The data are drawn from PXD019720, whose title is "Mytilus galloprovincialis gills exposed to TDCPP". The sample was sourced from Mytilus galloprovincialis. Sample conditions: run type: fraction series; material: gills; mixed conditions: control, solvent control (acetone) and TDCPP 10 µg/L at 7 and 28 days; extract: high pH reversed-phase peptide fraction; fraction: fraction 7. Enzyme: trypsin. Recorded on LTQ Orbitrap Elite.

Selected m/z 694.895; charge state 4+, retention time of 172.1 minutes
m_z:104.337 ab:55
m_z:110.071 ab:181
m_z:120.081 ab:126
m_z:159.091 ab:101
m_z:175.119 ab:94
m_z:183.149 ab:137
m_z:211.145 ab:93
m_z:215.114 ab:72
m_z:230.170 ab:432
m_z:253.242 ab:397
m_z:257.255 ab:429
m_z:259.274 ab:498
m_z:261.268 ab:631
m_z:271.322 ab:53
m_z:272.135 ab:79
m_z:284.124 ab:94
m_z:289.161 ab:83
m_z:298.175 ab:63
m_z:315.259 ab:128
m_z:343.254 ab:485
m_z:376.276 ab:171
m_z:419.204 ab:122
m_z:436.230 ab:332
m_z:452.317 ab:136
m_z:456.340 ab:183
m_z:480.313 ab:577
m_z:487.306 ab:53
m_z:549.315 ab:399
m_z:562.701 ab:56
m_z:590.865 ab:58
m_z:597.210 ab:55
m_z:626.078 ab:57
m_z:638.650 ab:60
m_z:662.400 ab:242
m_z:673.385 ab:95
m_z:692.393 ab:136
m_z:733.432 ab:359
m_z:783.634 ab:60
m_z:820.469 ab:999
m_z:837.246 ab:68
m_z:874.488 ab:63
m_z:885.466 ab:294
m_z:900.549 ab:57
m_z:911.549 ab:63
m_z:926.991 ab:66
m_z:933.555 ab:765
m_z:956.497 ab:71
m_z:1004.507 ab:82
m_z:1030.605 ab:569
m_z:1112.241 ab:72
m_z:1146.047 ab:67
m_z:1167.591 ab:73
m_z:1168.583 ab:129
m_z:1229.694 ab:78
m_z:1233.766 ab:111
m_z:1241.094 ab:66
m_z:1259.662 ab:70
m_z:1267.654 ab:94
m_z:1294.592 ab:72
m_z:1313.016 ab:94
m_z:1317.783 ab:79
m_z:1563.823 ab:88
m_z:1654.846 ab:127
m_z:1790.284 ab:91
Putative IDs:
- [TMT6plex]-IHPDWEK[TMT6plex]PEGVPISAIIFGGR [near certain, 99%]
PTMs: a TMT 6/10/11-plex tag on the N-terminus and a TMT 6/10/11-plex tag on K7 | Chemical formula: C124[13C]8H204N30[15N]2O33 | Monoisotopic mass: 2775.5478 Da | Matched intensity: 61% | Cleavages seen: 12 of 20 | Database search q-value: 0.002
Assignments:
820.47	y8
933.56	y9
480.31	b2
1030.61	y10
343.25	b1
230.17	intact tag
549.32	y5
733.43	y7
436.23	y4
885.47	PDWEK[TMT6plex] internal
662.40	y6
110.07	imm H
183.15	PI-CO internal
692.39	b4
452.32	a2
315.26	a1
120.08	imm F
419.20	y4-NH3
159.09	imm W
673.39	WEK[TMT6plex] internal
175.12	y1
284.12	PEG internal
211.15	PI internal
289.16	y3
272.14	y3-NH3
215.11	y2-NH3
298.18	PIS internal
487.31	EK[TMT6plex] internal